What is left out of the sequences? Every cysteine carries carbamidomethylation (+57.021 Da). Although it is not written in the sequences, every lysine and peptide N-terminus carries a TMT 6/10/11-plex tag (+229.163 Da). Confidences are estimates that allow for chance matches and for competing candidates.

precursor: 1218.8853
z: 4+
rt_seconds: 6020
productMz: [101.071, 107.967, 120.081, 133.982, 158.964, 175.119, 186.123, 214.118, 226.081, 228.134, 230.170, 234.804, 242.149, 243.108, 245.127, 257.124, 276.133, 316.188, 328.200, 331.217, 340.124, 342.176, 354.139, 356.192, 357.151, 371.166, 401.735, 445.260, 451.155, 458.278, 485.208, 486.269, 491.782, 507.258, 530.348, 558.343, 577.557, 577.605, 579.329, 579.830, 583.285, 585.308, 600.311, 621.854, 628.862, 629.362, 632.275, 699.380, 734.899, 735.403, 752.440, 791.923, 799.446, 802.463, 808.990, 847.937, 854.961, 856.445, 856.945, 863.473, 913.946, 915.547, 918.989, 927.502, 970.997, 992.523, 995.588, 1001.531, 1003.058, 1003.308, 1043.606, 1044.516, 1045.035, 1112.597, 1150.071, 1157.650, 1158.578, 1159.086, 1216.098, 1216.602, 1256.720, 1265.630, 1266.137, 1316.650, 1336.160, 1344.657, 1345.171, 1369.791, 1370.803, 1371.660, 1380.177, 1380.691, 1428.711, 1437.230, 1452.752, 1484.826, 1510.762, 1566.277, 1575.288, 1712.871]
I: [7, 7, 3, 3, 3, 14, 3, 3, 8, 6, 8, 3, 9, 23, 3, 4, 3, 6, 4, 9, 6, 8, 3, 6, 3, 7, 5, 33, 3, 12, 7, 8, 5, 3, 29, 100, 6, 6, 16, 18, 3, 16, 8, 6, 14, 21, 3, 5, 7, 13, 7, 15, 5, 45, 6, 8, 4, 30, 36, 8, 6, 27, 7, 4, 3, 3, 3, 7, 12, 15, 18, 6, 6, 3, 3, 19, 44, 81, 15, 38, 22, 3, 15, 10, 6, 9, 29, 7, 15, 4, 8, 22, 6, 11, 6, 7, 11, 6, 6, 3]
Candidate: TNIPFLQNVLNNQQFLAGTVDTQFIDENPELFQLRPAQNR [99%]
Mods: only the fixed ones | Precursor mass error: -1.6 ppm | Bond coverage: 21 of 39 | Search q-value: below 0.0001 | Observed mass: 4871.512 Da | Order not shown by the fragments: P4-F5, N11-L16, G18-T19, T22-D26, P29-E30, L31-F32, Q33-R35, P36-N39
Fragment matches: y(1) (175.12); y(5) (585.31); y(8)++ (491.78); y(10)++ (621.85); y(12)++ (734.90); y(13)++ (791.92); y(14)++ (856.45); y(19)++ (1158.58); y(20)++ (1216.10); y(21)++ (1265.63); y(23)++ (1344.66); y(24)++ (1380.18); b(1) (331.22); b(2) (445.26); b(3) (558.34); b(5) (802.46); b(6) (915.55); b(7) (1043.61); b(8) (1157.65); b(9) (1256.72); b(10) (1369.79); y(9)-NH3 (1112.60); y(14)-NH3++ (847.94); y(19)-NH3++ (1150.07); y(23)-NH3++ (1336.16); y(24)-NH3++ (1371.66); a(3) (530.35); internal NV-CO (186.12); internal NV (214.12); internal NI (228.13); internal LQ (242.15); internal QN (243.11); internal PF (245.13); internal QQ (257.12); internal QF (276.13); internal QNV (342.18); internal LQN (356.19); internal NNQ (357.15); internal NQQ (371.17); internal NNQQ (485.21); internal PFLQ (486.27); internal PFLQN (600.31); internal PFLQNV (699.38); Q immonium (101.07); F immonium (120.08); intact tag (230.17); y(14)++ iso1 (856.95); y(19)++ iso1 (1159.09); y(20)++ iso1 (1216.60); y(24)++ iso1 (1380.69)

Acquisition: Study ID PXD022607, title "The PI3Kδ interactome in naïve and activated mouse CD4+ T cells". Organism(s): Mus musculus. Experimental condition: material: CD4+ T cell blasts; extract: streptavidin affinity purification; mixed: p110δ-AviTag vs control pull-down, unstimulated vs TCR-stimulated. The protease used was trypsin. Peptides were fragmented with HCD and the spectra were recorded on Q Exactive Plus.